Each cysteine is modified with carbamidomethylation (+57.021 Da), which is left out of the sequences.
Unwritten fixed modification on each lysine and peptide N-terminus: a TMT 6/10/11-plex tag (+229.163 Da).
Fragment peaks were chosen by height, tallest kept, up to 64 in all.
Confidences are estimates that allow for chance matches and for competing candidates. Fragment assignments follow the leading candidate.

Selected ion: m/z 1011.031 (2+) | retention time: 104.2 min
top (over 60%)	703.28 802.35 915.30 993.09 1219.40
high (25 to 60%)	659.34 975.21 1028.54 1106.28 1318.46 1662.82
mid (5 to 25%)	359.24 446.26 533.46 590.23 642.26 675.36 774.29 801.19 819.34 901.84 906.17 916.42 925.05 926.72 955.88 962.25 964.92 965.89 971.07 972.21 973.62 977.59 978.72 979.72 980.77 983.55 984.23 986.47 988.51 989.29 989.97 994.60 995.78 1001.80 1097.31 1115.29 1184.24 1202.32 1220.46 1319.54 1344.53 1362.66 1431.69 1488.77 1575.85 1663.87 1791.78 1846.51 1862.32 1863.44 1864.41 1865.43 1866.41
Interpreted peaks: 659.34 y6, 819.34 y7, 906.17 y8, 993.09 y9, 1106.28 y10, 1219.40 y11, 1318.46 y12, 1488.77 y14, 1575.85 y15, 1662.82 y16, 359.24 b1, 446.26 b2, 590.23 b4, 703.28 b5, 802.35 b6, 915.30 b7, 1028.54 b8, 1115.29 b9, 1362.66 b11, 642.26 y6-NH3, 801.19 y7-H2O, 1344.53 b11-H2O, 675.36 a5, 774.29 a6, 1001.80 parent-H2O²⁺, 916.42 b7+i, 1220.46 y11+i, 1319.54 y12+i, 1663.87 y16+i
Peptide call: ESSGLVLLSSCPQTASR
Confidence: almost certain, 99%
Molecular formula: C81[13C]4H146N23[15N]O30S; Monoisotopic mass: 2020.0462 Da; Intensity explained: 67%; Backbone bonds with an ion: 11 of 16; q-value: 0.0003; Protein: Mitochondrial mRNA pseudouridine synthase RPUSD3 (RPUSD3, Q6P087); Position in protein: 137-153; Observed mass: 2020.047 Da

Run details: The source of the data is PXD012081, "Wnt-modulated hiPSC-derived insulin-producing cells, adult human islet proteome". The sample was prepared from Homo sapiens. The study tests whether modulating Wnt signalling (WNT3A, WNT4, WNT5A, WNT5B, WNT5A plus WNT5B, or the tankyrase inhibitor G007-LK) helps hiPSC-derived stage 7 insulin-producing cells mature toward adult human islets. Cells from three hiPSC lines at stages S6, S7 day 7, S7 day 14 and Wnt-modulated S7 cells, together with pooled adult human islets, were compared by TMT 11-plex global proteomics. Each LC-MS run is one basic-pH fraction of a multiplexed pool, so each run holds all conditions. Conditions of this sample: run type: fraction series; material: hiPSC-derived pancreatic endocrine cells and adult pancreatic islets (mixed in TMT pool); extract: basic pH reversed-phase peptide fraction. Digestion of the proteins employed trypsin. Data were collected with CID fragmentation on Orbitrap Fusion. The fragment scans are low resolution (about ±0.5 m/z).